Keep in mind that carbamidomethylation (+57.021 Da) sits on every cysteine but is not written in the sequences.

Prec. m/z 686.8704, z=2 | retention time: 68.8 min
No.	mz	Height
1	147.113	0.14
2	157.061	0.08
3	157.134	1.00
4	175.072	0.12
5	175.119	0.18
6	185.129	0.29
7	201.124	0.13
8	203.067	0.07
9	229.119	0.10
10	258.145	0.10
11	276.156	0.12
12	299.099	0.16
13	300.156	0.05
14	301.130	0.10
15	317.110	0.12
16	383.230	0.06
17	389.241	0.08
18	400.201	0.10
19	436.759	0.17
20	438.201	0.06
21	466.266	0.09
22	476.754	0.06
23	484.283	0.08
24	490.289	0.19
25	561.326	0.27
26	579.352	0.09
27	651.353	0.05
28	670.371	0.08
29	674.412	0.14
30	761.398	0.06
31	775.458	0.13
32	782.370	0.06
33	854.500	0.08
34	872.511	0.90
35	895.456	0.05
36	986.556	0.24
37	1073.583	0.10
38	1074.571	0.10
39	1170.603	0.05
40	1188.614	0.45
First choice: ALN(+0.98)SNPTLATIEK
P(correct): 99%
Modifications: deamidation on N3
Elemental formula: C59H101N15O22
Error: +1.2 ppm
Matched intensity: 82%
Bonds covered: 12 of 12
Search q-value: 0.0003
Measured neutral mass: 1371.726 Da
Residues the ladder does not order: none
Peak annotations:
147.11 y1
157.13 a2
175.07 int. N(+0.98)S-CO
185.13 b2
201.12 int. LN(+0.98)-CO
203.07 int. N(+0.98)S
229.12 int. LN(+0.98)
258.15 y2-H2O
276.16 y2
299.10 int. N(+0.98)SN-H2O
300.16 b3
317.11 int. N(+0.98)SN
383.23 int. PTLA
389.24 y3
436.76 y8²⁺
490.29 y4
561.33 y5
651.35 y12²⁺
674.41 y6
775.46 y7
854.50 y8-H2O
872.51 y8
986.56 y9
1073.58 y10
1170.60 y11-H2O
1188.61 y11

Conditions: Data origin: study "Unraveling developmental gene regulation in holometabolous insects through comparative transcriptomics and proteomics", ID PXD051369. The specimen is from Bombyx mori. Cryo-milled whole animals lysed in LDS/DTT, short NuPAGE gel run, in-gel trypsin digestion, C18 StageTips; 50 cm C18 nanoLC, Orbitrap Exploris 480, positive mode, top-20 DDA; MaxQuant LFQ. The sample: material: whole animal; time: pupa, day 3 post-pupation; stage: pupa. Digestion was done with trypsin. Which instrument and fragmentation? Orbitrap Exploris 480 and HCD.